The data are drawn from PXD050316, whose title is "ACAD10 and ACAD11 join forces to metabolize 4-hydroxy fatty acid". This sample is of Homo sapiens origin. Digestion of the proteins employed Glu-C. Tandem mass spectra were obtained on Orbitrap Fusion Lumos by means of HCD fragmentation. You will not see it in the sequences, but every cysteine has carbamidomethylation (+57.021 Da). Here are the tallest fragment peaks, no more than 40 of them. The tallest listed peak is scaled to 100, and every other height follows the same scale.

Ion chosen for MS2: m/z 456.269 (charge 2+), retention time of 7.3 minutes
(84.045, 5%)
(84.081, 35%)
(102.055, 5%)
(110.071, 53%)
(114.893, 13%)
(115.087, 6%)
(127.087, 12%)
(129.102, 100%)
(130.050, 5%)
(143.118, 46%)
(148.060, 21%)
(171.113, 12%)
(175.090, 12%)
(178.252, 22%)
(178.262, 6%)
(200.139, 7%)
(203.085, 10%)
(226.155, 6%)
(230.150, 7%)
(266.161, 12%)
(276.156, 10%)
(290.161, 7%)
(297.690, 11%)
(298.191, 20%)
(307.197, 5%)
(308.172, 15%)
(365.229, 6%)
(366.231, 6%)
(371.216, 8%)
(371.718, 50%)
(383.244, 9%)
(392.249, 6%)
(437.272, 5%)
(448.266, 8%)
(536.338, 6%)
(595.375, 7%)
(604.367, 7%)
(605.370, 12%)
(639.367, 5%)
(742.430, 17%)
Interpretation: AVHKVTKE [98%]
Formula: C40H70N12O12 | Intensity explained: 38% | Backbone bonds with an ion: 4 of 7 | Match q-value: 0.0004 | Taxon: Homo sapiens | Order not fixed by the main ion series: A1-V2, K4-T6
Marked peaks:
- 84.045: Imm-E-18
- 84.081: Imm-K-17
- 102.055: Imm-E
- 110.071: Imm-H
- 130.050: y1-18
- 143.118: a2
- 148.060: y1
- 171.113: b2
- 276.156: y2
- 290.161: b3-18
- 308.172: b3
- 365.229: VHK internal
- 371.216: y6(2+)
- 604.367: y5